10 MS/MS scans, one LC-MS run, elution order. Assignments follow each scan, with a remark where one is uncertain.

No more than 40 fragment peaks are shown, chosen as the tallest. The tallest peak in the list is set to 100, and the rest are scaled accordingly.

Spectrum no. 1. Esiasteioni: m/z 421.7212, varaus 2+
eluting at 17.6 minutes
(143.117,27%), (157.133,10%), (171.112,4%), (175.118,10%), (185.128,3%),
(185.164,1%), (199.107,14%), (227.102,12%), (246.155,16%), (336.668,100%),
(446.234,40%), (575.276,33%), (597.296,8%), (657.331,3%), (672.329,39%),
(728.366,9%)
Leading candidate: GIPEAEAR 45%; or GLPEAEAR 45%
Assignments for the leading candidate: a_2 143.12 | b_2 171.11 | y_1 175.12 | int. PE-28 199.11 | int. PE 227.10 | y_2 246.16 | y_6^2 336.67 | y_4 446.23 | y_5 575.28 | y_6 672.33

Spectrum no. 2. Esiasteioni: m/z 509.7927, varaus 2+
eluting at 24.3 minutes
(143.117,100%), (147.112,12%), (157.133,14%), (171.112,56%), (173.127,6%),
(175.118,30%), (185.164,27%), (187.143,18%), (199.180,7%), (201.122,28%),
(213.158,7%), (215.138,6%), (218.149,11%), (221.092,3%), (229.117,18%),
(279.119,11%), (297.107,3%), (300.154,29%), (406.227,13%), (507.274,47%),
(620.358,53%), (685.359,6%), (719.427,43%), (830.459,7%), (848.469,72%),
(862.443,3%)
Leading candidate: AVEVITSTAK 98%
Intensity explained: 87% | Bond coverage: 7 of 9 | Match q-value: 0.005
Assignments: a_2 143.12 | y_1 147.11 | b_2 171.11 | int. VI-28 185.16 | int. IT-28 187.14 | y_2-17 201.12 | int. VI 213.16 | int. IT 215.14 | y_2 218.15 | int. VE 229.12 | b_3 300.15 | y_4 406.23 | y_5 507.27 | y_6 620.36 | y_7 719.43 | y_8-18 830.46 | y_8 848.47

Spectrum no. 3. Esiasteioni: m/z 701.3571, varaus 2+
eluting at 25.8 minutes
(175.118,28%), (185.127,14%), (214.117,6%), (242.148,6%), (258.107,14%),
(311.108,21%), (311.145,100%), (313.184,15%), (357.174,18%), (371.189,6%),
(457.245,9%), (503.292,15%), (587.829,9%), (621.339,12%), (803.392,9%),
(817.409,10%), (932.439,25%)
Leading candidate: none found

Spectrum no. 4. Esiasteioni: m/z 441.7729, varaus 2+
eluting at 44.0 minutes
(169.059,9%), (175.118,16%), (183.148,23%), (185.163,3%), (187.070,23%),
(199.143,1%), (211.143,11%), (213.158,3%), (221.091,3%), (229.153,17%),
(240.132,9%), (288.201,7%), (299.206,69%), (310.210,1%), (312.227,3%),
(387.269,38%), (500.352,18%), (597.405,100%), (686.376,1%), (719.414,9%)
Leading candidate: EGVPIVIR 95%
Intensity explained: 88% | Bond coverage: 6 of 7 | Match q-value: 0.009
Assignments: b_2-18 169.06 | y_1 175.12 | int. PI-28 183.15 | int. IV-28 185.16 | b_2 187.07 | int. PI 211.14 | int. IV 213.16 | y_2 288.20 | y_5^2 299.21 | int. VPI 310.21 | y_3 387.27 | y_4 500.35 | y_5 597.41

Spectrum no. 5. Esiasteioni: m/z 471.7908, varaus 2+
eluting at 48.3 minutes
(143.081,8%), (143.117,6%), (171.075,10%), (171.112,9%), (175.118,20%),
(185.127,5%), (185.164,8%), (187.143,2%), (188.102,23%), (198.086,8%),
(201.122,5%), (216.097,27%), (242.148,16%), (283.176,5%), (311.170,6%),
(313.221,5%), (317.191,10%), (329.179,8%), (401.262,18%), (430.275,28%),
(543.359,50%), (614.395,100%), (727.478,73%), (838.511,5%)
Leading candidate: NTLALLAAR 95%
Intensity explained: 80% | Bond coverage: 6 of 8 | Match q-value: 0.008
Assignments: int. AA 143.08 | y_1 175.12 | int. LA 185.13 | a_2 188.10 | b_2-18 198.09 | b_2 216.10 | b_3-18 311.17 | y_3 317.19 | b_3 329.18 | y_4 430.28 | y_5 543.36 | y_6 614.40 | y_7 727.48

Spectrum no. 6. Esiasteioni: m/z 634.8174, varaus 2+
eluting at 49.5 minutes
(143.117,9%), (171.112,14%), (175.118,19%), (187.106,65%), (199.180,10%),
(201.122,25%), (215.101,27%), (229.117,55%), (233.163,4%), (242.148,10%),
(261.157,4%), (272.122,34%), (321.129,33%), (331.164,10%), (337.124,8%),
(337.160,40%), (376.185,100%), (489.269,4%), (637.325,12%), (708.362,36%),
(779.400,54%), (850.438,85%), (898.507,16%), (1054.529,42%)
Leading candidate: DVGFAAAEVYAR 99%
Intensity explained: 63% | Bond coverage: 7 of 11 | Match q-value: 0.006
Assignments: y_1 175.12 | a_2 187.11 | int. EV-28 201.12 | b_2 215.10 | int. EV 229.12 | b_3 272.12 | y_5 637.33 | y_6 708.36 | y_7 779.40 | y_8 850.44 | y_10 1054.53

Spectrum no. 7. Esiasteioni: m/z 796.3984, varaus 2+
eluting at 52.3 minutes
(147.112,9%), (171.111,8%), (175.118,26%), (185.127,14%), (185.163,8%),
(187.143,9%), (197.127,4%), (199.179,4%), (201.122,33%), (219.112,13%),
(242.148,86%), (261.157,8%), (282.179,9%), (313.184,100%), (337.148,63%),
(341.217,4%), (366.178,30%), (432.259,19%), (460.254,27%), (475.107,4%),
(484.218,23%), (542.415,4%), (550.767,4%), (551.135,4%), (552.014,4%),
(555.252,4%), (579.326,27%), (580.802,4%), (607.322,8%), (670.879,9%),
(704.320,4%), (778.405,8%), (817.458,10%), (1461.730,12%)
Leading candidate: not identified

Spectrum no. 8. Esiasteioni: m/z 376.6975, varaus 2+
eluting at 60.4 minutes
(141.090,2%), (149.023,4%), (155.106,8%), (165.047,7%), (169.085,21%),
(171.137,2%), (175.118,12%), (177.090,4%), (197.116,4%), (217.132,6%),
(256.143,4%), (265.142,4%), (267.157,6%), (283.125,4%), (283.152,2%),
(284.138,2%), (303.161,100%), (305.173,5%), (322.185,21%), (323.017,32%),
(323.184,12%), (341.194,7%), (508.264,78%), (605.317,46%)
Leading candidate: unidentified

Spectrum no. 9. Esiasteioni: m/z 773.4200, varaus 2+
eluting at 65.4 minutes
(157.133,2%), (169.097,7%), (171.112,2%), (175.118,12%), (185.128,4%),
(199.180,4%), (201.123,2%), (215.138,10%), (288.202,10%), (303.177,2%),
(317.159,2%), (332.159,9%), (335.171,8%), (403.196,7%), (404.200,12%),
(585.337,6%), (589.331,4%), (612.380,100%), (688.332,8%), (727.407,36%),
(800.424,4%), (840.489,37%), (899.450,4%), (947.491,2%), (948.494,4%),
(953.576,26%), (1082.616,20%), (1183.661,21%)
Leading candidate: GTGFTELIDPVIQR 99%
Intensity explained: 72% | Bond coverage: 8 of 13 | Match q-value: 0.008
Assignments: y_1 175.12 | y_2 303.18 | y_5 612.38 | b_7-18 688.33 | y_6 727.41 | y_7 840.49 | y_8 953.58 | y_9 1082.62 | y_10 1183.66

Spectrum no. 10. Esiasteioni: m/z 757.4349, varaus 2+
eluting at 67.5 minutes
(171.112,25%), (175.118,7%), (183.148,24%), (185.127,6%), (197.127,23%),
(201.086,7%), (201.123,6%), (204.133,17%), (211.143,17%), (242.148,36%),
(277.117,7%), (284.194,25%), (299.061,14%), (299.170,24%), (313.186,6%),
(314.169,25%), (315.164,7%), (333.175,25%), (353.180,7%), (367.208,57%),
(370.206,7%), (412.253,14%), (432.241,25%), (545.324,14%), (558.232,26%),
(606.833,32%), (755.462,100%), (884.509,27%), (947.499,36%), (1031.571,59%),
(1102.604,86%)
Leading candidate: LGIQAFEPVLIEGK 99%
Intensity explained: 66% | Bond coverage: 8 of 13 | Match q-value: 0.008
Assignments: b_2 171.11 | int. PV 197.13 | y_2 204.13 | int. IQ 242.15 | int. FE 277.12 | b_3 284.19 | int. GIQ 299.17 | int. IQA 313.19 | y_3-18 315.16 | y_3 333.18 | int. GIQA 370.21 | b_4 412.25 | y_11-18^2 606.83 | y_7 755.46 | y_8 884.51 | y_9 1031.57 | y_10 1102.60

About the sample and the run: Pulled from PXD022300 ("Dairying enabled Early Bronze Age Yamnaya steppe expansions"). Ancient dental calculus from individuals of the western Eurasian steppe, from the Eneolithic to the Late Bronze Age, was analysed by shotgun palaeoproteomics. The aim was to detect dietary milk proteins and their animal source, and to test whether dairying began at the start of the Early Bronze Age. Each run is one individual's calculus extract. Recorded for this sample: organism: Homo sapiens; material: dental calculus (ancient). Protease used: trypsin. The instrument in this experiment was Q Exactive HF.